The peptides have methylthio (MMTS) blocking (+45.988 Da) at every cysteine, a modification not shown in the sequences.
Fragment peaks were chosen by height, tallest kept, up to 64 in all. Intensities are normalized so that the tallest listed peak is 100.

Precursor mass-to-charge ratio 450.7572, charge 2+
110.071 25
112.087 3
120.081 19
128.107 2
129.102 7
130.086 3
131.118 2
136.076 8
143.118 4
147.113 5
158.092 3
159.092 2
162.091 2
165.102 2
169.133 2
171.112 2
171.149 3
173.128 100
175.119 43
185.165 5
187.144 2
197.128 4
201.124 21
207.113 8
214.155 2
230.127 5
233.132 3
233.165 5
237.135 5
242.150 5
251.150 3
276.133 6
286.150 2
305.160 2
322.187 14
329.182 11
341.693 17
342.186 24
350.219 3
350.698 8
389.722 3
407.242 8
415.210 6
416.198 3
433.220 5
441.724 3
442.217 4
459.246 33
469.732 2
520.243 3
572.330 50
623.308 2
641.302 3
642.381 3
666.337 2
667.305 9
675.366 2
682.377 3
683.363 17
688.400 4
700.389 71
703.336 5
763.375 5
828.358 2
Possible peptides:
  SLQLHFR (prob. 0.99)
Mods: none
Precursor mass error: +2.3 ppm
Share of listed intensity explained: 73%
Bond coverage: 6 of 6
Order not fixed by the main ion series: none
Assigned peaks:
173.128	a2
700.389	y5
572.330	y4
175.119	y1
459.246	y3
110.071	imm. H
342.186	y5-NH3^2
201.124	b2
120.081	imm. F
683.363	y5-NH3
322.187	y2
329.182	b3
407.242	y6^2
350.698	y5^2
242.150	int. LQ
442.217	y3-NH3
251.150	int. LH
112.087	imm. R-NH3
158.092	y1-NH3
214.155	int. LQ-CO
305.160	y2-NH3

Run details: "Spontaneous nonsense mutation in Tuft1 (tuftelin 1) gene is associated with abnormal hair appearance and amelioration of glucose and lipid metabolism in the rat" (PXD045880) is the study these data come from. Organism: Rattus norvegicus. Recorded for this sample: strain: BXH6 recombinant inbred; material: liver; genotype: Tuft1 nonsense mutant. enzyme=trypsin. The mass spectrometer used was Orbitrap Exploris 480, with HCD as the fragmentation method.